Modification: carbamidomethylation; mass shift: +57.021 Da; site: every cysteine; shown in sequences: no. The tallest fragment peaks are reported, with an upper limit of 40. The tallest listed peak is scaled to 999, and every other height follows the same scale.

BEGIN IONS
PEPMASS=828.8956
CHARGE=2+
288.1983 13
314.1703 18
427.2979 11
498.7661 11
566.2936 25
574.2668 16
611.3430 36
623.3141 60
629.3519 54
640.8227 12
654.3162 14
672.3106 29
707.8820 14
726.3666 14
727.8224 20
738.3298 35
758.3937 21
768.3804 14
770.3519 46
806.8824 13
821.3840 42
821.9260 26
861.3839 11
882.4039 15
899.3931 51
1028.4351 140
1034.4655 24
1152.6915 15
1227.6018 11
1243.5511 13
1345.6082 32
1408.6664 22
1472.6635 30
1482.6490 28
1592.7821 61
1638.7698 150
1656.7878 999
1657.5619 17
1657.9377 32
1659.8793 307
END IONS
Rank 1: AIETK(+86.04)EEM(+15.99)GDYIR, probability 90%
Modifications: hydroxyisobutyrylation on K5 and oxidation on M8; Molecular formula: C70H113N17O27S; Monoisotopic mass: 1655.7713 Da; Share of listed intensity explained: 65%; Backbone bonds with an ion: 9 of 12; Protein match: Coiled-coil domain-containing protein 93 (Ccdc93, Q7TQK5); Position in protein: 127-139; Precursor neutral mass: 1655.777 Da
Fragment ions: 288.1983 y2, 566.2936 y4, 623.3141 y5, 770.3519 y6, 899.3931 y7, 1028.4351 y8, 672.3106 y10(2+), 1472.6635 y11, 314.1703 b3, 629.3519 b5, 758.3937 b6, 1034.4655 b8, 1482.6490 b12, 1408.6664 y11-CH4SO, 727.8224 y11-H2O(2+), 611.3430 b5-H2O, 1656.7878 p

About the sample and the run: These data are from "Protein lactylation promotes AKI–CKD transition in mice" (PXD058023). The sample originates from Mus musculus. The sample: material: kidney. Enzyme used for proteolysis: trypsin. The instrument was timsTOF Pro. Fragments with a clear isotope pattern were recalculated as singly charged ions.